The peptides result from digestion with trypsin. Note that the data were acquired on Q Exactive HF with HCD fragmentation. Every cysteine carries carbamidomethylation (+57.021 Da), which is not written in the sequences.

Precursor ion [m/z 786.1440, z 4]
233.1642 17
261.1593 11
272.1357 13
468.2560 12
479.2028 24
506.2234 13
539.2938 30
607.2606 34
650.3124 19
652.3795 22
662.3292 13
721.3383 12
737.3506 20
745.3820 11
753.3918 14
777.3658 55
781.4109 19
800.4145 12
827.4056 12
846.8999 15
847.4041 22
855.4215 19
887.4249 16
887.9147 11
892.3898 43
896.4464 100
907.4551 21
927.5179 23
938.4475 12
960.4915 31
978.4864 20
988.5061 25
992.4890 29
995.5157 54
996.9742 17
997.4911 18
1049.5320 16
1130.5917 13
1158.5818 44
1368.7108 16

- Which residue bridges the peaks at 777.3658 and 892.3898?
  The separation is 115.0240, consistent with aspartate (D) at residue mass 115.0269.

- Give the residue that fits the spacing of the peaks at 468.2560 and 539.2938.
  The two peaks differ by 71.0378; this matches alanine (A), residue mass 71.0371.

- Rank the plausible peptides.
  RDPVALEDVYPIHM[Oxidation]ILENKDGIQGSCR
Probability correct: 0.99
Other possibilities: none close

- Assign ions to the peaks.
  479.2028: y4, 607.2606: y5, 777.3658: y7, 892.3898: y8, 745.3820: y13^2+, 887.4249: y15^2+, 992.4890: y17^2+, 272.1357: b2, 468.2560: b4, 539.2938: b5, 652.3795: b6, 781.4109: b7, 896.4464: b8, 995.5157: b9, 1158.5818: b10, 1368.7108: b12, 753.3918: b13^2+, 907.4551: b24^3+, 855.4215: y15-CH4SO^2+, 960.4915: y17-CH4SO^2+, 978.4864: b9-NH3

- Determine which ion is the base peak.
  mz=896.4464; ion=b8; description=the first 8 residues (RDPVALED), charge 1+